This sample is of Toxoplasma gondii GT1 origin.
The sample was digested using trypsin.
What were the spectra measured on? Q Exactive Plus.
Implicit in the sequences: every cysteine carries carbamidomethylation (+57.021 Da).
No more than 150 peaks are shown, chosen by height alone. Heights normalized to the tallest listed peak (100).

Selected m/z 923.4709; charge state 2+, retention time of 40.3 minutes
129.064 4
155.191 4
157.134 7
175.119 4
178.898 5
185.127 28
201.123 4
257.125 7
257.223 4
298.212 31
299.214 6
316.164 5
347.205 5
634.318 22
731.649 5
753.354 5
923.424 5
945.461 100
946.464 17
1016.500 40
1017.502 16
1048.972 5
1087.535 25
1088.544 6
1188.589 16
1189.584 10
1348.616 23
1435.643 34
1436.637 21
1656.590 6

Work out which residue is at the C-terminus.
Residue: arginine (R).

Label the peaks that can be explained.
a2 157.134 | y1 175.119 | b2 185.127 | internal LS 201.123 | b3 298.212 | b3 M+1 299.214 | y3 347.205 | y6 634.318 | y9 945.461 | y9 M+1 946.464 | y10 1016.500 | y10 M+1 1017.502 | y11 1087.535 | y11 M+1 1088.544 | y12 1188.589 | y12 M+1 1189.584 | y13 1348.616 | y14 1435.643 | y14 M+1 1436.637

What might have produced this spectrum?
ALLLSCTAAPVDSAETAR
Certainty: firm, 99%

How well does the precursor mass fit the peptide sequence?
The theoretical m/z is 923.4724, which gives an error of -1.6 ppm.